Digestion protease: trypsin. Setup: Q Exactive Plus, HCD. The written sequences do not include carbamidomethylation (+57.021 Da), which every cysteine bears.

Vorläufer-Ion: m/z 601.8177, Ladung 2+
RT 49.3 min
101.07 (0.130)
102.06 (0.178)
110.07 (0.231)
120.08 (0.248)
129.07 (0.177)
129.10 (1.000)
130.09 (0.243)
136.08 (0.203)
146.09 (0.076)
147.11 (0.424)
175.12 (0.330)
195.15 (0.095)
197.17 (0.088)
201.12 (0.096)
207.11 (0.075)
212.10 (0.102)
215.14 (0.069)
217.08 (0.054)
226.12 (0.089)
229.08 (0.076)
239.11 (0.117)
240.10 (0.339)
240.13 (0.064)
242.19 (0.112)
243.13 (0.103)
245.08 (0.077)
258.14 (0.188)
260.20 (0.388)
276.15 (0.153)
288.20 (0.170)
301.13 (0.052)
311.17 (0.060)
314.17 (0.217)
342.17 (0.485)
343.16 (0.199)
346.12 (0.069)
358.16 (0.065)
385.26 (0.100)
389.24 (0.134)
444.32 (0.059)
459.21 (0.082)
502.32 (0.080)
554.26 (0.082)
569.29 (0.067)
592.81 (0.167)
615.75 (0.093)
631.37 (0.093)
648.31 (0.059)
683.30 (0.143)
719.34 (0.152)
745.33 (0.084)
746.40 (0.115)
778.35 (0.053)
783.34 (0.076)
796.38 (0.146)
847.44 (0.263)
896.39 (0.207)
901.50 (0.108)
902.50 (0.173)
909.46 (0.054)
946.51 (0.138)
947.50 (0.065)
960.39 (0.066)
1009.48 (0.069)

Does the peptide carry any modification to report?
Negative.

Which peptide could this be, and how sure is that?
QQVTDELLEK
Reliability: 0.99
Other contenders: none in contention

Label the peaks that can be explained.
- y1, 147.11
- y2, 276.15
- y3, 389.24
- y4, 502.32
- y5, 631.37
- y6, 746.40
- y7, 847.44
- y8, 946.51
- y1-H2O, 129.10
- y1-NH3, 130.09
- y2-H2O, 258.14
- b2-H2O, 239.11
- b2-NH3, 240.10
- b5-H2O, 554.26
- b6-H2O, 683.30
- b7-H2O, 796.38
- b8-H2O, 909.46
- a1, 101.07
- prec-H2O(2+), 592.81
- int(TDE), 346.12
- int(DEL), 358.16
- int(TDEL), 459.21
- immonium E, 102.06